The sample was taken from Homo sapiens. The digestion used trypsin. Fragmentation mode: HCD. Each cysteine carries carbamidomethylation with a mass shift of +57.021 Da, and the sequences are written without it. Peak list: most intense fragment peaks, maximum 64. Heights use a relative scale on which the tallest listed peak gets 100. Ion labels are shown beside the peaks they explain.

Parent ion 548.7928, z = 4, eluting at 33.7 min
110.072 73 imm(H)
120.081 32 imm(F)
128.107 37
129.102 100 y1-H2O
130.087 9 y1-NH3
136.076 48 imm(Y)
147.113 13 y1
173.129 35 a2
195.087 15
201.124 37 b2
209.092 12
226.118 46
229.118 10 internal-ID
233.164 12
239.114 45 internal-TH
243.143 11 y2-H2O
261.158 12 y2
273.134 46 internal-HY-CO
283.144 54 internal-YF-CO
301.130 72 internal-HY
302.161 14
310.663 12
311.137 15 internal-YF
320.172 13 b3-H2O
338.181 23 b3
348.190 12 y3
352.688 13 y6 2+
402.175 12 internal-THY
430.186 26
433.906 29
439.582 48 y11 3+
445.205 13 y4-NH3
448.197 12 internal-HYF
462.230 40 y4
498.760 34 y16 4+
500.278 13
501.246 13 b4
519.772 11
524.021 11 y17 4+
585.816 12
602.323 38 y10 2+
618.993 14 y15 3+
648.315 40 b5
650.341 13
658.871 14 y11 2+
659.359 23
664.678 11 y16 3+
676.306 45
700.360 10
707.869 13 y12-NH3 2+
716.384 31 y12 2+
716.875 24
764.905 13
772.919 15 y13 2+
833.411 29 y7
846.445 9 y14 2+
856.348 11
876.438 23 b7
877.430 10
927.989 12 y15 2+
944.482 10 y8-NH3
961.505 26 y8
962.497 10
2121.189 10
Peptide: VTHYFIDLNKKENKNSNK (very strong, 99%)
Modifications: none; Calculated mass: 2191.1386 Da; Share of listed intensity explained: 73%; From protein: Phytanoyl-CoA hydroxylase-interacting protein (PHYHIP, Q92561); Position in protein: 34-51; Species: Homo sapiens; Observed mass: 2191.142 Da; Order not shown by the fragments: N9-K10, N13-K14